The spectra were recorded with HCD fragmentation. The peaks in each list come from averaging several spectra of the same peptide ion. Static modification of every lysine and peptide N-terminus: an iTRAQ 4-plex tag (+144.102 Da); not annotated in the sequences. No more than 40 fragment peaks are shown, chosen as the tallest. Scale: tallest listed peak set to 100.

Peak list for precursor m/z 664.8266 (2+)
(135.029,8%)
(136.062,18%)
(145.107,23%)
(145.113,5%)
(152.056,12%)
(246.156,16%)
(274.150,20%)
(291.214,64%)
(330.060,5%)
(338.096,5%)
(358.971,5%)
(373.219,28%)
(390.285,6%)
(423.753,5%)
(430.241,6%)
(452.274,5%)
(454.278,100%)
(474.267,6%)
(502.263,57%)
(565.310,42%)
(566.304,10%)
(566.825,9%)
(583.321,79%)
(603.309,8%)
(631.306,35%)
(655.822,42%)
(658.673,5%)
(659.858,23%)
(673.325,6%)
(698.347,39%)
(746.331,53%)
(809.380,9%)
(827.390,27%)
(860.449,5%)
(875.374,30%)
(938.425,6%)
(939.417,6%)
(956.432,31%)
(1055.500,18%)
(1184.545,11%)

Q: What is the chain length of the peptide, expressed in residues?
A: Residue count: 8.

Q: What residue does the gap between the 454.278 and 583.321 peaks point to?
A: Between the peaks lies a gap of 129.043, matching glutamate (E), for which the residue mass is 129.043.

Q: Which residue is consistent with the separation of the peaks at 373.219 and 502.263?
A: A difference of 129.044 is observed; it matches glutamate (E), residue mass 129.043.

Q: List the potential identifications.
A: EVEEDEYK
How sure: 99%

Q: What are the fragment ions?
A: 291.214 = y1 +K, 454.278 = y2 +Y, 583.321 = y3 +E, 698.347 = y4 +D, 827.390 = y5 +E, 956.432 = y6 +E, 1055.500 = y7 +V, 274.150 = b1 +E, 373.219 = b2 +V, 502.263 = b3 +E, 631.306 = b4 +E, 746.331 = b5 +D, 875.374 = b6 +E, 565.310 = y3-H2O, 809.380 = y5-H2O, 938.425 = y6-H2O, 246.156 = a1, 474.267 = a3, 603.309 = a4, 655.822 = p-H2O++, 145.107 = whole tag, 566.304 = y3-H2O isotope, 939.417 = y6-H2O isotope

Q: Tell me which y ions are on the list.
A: y1, y2, y3, y4, y5, y6 and y7.

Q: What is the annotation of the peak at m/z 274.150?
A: You are looking at b1 at m/z 274.150, which corresponds to the first residue (E), charge 1+.